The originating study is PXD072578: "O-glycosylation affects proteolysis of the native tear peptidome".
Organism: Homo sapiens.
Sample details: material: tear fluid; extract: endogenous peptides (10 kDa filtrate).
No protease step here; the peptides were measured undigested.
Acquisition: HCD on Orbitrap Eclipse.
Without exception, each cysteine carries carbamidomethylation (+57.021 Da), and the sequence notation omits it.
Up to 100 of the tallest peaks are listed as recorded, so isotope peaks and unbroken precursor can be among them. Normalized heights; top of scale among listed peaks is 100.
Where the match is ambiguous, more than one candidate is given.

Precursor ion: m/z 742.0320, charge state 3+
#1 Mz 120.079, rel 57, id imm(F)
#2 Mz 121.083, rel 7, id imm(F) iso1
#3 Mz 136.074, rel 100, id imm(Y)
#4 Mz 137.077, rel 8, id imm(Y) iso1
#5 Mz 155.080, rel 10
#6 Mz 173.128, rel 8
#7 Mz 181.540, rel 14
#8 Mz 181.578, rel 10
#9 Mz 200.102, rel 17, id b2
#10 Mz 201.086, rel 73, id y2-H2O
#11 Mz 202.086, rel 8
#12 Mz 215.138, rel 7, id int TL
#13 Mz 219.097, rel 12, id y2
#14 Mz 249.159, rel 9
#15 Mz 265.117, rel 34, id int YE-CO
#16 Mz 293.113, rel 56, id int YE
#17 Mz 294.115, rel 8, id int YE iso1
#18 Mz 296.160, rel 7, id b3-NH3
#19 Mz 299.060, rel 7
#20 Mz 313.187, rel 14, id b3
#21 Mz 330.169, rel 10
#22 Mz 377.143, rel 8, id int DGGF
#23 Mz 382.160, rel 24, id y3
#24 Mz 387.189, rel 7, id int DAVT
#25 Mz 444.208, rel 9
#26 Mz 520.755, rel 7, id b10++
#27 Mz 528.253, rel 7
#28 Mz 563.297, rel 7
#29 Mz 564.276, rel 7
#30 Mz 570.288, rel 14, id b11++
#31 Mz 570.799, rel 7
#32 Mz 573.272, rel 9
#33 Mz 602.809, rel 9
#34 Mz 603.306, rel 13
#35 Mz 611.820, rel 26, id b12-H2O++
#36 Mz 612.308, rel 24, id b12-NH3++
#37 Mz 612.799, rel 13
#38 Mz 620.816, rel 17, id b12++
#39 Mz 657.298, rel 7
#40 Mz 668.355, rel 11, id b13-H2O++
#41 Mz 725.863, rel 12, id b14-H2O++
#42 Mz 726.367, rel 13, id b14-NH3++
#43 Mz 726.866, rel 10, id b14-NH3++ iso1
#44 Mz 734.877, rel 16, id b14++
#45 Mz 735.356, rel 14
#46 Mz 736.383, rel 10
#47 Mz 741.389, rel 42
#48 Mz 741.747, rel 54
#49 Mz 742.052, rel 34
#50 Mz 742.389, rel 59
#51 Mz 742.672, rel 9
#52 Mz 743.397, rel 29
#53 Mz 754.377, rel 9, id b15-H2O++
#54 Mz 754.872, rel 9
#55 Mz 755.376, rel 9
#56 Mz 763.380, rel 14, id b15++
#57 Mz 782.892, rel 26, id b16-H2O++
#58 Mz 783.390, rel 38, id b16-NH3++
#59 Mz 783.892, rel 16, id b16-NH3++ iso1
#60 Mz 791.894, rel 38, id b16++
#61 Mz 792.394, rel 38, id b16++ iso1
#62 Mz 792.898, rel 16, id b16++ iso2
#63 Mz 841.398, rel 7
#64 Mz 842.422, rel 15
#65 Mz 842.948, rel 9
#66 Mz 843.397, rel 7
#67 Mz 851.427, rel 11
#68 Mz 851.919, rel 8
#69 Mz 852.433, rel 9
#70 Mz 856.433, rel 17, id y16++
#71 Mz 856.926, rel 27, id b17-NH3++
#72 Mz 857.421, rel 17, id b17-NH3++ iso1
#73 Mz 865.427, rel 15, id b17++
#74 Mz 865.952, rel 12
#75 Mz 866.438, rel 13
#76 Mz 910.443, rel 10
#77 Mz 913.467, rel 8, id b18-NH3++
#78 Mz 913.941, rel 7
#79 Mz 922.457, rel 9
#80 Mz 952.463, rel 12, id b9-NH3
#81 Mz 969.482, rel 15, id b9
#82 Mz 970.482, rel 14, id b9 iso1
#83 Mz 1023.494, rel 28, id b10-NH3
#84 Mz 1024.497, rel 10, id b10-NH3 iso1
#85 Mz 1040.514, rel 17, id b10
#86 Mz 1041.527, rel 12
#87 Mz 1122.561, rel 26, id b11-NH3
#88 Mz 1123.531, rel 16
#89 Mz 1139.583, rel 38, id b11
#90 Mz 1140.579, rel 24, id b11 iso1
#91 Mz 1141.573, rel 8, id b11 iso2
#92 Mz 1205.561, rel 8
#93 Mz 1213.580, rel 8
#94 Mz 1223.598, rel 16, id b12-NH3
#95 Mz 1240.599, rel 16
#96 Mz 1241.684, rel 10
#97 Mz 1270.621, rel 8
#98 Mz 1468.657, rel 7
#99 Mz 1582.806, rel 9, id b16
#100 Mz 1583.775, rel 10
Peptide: QAIAENRADAVTLDGGFIYEA, 0.99
Elemental formula: C97H150N26O34; Precursor mass error: -3.0 ppm; Bonds covered: 13 of 20; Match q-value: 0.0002; Protein: Lactotransferrin (LTF, P02788); Location: 66-86; Precursor neutral mass: 2223.074 Da